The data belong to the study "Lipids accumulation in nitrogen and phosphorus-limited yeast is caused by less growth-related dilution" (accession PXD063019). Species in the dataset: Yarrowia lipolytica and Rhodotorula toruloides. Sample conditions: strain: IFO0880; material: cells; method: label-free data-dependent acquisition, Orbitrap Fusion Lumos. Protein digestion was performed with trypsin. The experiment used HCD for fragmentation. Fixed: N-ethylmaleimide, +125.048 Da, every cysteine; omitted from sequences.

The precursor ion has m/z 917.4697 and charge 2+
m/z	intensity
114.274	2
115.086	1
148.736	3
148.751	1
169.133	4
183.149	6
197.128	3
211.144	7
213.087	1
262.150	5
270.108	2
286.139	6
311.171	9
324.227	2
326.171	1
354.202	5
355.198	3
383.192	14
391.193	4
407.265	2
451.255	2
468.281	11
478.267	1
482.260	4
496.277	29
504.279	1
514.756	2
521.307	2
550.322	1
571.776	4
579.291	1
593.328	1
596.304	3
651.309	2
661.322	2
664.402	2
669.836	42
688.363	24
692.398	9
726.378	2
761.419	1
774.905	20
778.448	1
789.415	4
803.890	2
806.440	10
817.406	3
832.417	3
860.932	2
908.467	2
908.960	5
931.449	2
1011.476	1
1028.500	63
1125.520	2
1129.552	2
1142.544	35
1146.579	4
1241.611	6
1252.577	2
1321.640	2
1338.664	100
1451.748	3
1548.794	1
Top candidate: LGDPLPVNPNEPSIESR (secure, 99%)
Formula: C79H128N22O28 | Mass error: -1.1 ppm | Matched intensity: 94% | Cleavages seen: 14 of 16 | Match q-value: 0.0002
Peaks accounted for:
ion	m/z
PV-CO internal	169.133
PL-CO internal	183.149
PV internal	197.128
PL internal	211.144
DP internal	213.087
y2	262.150
GDP internal	270.108
b3	286.139
PVN internal	311.171
DPL internal	326.171
a4	355.198
b4	383.192
y3	391.193
PLPV internal	407.265
a5	468.281
b5-H2O	478.267
b5	496.277
y4	504.279
y9^2+	514.756
PLPVN internal	521.307
y10^2+	571.776
b6	593.328
PVNPNE internal	651.309
y12-NH3^2+	661.322
a7	664.402
y12^2+	669.836
y6	688.363
b7	692.398
y13^2+	726.378
y14^2+	774.905
a8	778.448
b8-NH3	789.415
b8	806.440
y7	817.406
y15^2+	832.417
y16^2+	860.932
precursor-H2O^2+	908.467
precursor-NH3^2+	908.960
y8	931.449
y9-NH3	1011.476
y9	1028.500
y10-NH3	1125.520
b11-NH3	1129.552
y10	1142.544
b11	1146.579
y11	1241.611
y12-NH3	1321.640
y12	1338.664
y13	1451.748
y14	1548.794